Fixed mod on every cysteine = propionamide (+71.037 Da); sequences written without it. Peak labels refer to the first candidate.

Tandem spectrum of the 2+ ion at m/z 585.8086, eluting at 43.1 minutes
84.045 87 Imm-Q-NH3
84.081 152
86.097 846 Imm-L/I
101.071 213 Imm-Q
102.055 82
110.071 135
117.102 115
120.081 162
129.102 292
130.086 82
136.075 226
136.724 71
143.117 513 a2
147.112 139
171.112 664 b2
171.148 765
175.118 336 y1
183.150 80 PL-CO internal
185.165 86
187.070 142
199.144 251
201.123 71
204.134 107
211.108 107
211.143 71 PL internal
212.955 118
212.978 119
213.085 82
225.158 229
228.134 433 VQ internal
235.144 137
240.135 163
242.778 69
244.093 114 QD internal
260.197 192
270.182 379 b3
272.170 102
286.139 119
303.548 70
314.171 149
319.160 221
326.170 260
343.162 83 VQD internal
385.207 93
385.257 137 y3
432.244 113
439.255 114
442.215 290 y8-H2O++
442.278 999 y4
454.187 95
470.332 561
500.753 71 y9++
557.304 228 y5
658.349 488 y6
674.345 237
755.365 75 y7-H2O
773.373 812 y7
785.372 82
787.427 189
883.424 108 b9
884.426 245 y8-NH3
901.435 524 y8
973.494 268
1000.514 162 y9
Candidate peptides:
- GLVQDTN[Deamidated]GPLR (0.99)
Modified residues: deamidation on N7
Theoretical neutral mass: 1169.6041 Da
Backbone bonds with an ion: 9 of 10
Protein match: Solute carrier family 9 (Sodium/hydrogen exchanger), member 3 regulator 2 (SLC9A3R2, Q2YDP5)
Location: 24-34
Neutral mass: 1169.603 Da
Order not fixed by the main ion series: G1-L2

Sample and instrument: Sampled organism(s): Bos taurus. Sample conditions: strain: German Holstein; material: kidney cortex and medulla; medium: total mixed ration, 15% crude protein. Peptides were produced with trypsin as the protease. The data come from Q Exactive HF.